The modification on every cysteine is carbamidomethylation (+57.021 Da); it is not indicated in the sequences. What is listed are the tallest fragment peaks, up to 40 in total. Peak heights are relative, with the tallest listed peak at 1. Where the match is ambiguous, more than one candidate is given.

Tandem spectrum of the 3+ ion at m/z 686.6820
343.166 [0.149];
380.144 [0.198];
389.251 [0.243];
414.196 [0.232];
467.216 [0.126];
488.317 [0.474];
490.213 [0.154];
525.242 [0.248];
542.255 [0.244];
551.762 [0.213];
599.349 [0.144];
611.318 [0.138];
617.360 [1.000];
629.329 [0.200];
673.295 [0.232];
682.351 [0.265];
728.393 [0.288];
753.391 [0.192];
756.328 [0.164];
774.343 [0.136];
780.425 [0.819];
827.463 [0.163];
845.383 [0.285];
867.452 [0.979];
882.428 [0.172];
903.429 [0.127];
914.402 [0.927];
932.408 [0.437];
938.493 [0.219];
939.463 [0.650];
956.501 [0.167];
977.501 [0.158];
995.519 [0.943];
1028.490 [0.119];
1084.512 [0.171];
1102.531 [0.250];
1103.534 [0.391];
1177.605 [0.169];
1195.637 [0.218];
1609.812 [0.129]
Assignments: y5+ (611.318), y6+ +A (682.351), y7+ +A (753.391), y8+ +E (882.428), y9+ +G (939.463), y10+ +Y (1102.531), y10++ (551.762), b6+ (629.329), b7+ +V (728.393), b8+ +V (827.463), b9+ +E (956.501), y10-H2O+ (1084.512), b9-H2O+ (938.493)
Best candidate: DKGLNTVVEYGEAAFYGPK, probability 99%
Molecular formula: C94H140N22O30
Mass error: +6.6 ppm
Matched intensity: 25%
Bonds covered: 9 of 18
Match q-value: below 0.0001
Species: Flavobacterium johnsoniae
Observed mass: 2057.024 Da
Stretches of unproven order: D1-T6, F15-K19

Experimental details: Sample: Flavobacterium johnsoniae. The protease used was trypsin. Tandem mass spectra were obtained on timsTOF Pro.